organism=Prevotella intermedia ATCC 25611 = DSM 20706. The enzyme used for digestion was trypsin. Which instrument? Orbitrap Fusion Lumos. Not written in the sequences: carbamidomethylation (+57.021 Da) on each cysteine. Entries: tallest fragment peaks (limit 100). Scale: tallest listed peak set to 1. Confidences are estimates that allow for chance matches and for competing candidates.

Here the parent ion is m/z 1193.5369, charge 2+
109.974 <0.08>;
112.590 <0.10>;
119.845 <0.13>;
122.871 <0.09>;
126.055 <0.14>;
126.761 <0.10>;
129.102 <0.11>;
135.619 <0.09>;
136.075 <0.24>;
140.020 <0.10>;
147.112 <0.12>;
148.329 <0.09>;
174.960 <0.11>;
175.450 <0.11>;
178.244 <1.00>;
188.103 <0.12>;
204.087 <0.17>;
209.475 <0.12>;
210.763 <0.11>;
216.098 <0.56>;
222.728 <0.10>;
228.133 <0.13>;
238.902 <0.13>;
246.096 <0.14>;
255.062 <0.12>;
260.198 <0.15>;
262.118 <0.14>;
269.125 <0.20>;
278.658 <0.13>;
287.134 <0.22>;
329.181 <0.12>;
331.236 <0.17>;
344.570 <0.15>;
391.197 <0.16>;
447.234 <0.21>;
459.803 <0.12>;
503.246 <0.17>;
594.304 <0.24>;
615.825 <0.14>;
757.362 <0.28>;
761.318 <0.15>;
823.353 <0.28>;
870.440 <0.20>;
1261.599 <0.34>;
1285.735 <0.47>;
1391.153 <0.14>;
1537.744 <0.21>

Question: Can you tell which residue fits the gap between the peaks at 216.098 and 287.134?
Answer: The match is alanine (A): gap 71.036, residue mass 71.037.

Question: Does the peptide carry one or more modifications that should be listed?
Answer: Negative.

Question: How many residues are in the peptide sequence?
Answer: Its length is 19 residues.

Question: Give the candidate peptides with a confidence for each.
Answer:
* NTAFNDGEYLNYNLYFNWK 99%

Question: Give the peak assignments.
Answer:
129.102: y(1)-H2O
136.075: Y immonium
147.112: y(1)
188.103: a(2)
216.098: b(2)
269.125: b(3)-H2O
287.134: b(3)
391.197: int. YLN
447.234: y(3)
594.304: y(4)
757.362: y(5)
1261.599: y(9)
1537.744: y(11)

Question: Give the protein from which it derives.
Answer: DUF3108 domain-containing protein (PIOMA14_I_1356, A0A0S3UK38), residues 31 to 49 (other genes whose proteins hold it: 12).

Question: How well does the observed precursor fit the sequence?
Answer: Referenced to the computed m/z of 1193.5424, the error is -4.6 ppm.

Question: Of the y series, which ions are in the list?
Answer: y1, y3, y4, y5, y9 and y11.

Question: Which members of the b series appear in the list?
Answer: b2 and b3.